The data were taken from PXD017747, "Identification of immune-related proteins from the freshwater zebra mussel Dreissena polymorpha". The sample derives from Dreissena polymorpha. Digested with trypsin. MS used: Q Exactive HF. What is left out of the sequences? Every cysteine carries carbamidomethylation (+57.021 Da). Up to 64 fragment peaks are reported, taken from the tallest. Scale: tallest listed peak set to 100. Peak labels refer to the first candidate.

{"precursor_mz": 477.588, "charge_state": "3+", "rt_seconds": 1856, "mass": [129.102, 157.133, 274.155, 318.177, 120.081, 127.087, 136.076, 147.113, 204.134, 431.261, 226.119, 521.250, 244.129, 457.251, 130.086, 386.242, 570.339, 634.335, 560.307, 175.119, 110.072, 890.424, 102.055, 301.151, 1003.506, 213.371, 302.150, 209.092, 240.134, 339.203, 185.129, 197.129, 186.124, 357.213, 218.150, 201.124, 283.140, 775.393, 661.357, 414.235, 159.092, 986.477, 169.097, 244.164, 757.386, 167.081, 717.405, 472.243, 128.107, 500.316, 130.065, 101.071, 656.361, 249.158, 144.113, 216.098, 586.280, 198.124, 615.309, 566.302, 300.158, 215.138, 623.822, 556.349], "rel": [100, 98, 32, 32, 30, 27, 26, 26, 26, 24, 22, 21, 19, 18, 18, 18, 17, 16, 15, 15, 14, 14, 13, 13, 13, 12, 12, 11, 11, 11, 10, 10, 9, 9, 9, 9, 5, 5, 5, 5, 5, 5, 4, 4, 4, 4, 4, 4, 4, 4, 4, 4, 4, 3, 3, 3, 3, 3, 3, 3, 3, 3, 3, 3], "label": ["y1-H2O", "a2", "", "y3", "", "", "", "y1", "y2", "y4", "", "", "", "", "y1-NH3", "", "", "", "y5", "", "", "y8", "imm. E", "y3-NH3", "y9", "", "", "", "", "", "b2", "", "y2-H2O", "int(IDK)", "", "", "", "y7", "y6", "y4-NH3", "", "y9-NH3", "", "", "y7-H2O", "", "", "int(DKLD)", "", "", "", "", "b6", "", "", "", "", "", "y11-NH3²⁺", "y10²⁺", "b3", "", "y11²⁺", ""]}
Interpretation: AIDKLDNTEINGK (secure)
Theoretical neutral mass: 1429.7413 Da
Matched intensity: 52%
Backbone bonds with an ion: 11 of 12
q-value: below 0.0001
Protein's organism: Dreissena polymorpha
Observed mass: 1429.742 Da